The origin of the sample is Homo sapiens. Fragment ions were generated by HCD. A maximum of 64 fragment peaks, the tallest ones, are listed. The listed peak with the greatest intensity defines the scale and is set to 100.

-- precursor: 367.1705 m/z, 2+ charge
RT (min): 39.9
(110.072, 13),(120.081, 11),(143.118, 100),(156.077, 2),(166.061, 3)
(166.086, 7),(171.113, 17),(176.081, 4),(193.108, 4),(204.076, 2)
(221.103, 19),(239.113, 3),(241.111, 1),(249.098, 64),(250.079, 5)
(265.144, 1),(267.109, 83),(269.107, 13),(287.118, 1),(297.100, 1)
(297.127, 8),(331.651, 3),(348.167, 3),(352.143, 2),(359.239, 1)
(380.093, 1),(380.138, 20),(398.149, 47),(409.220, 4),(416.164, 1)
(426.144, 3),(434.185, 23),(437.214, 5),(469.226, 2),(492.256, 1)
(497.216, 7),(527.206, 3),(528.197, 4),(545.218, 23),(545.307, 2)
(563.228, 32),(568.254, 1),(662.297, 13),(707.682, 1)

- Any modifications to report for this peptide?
  None.

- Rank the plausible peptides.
  AVEHMF, 0.98

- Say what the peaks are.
  110.072 -> imm. H, 120.081 -> imm. F, 143.118 -> a_2, 166.086 -> y_1, 171.113 -> b_2, 239.113 -> internal EH-CO, 241.111 -> internal HM-CO, 249.098 -> internal EH-H2O, 267.109 -> internal EH, 269.107 -> internal HM, 297.127 -> y_2, 331.651 -> y_5++, 380.138 -> internal EHM-H2O, 398.149 -> internal EHM, 409.220 -> a_4, 434.185 -> y_3, 437.214 -> b_4, 497.216 -> internal VEHM, 545.218 -> y_4-H2O, 563.228 -> y_4, 568.254 -> b_5, 662.297 -> y_5

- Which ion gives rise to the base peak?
  The peak at m/z 143.118 is assigned to a_2, which represents the first 2 residues (AV), charge 1+, minus CO.

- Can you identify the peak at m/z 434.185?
  m/z 434.185 is assigned as y_3, that is, the last 3 residues (HMF), charge 1+.

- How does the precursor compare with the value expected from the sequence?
  The theoretical value, m/z 367.1705, yields a relative error of -0.1 ppm.

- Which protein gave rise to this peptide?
  Spindlin-2A (SPIN2A, Q99865), residues 132 to 137 (shared; other genes: 2).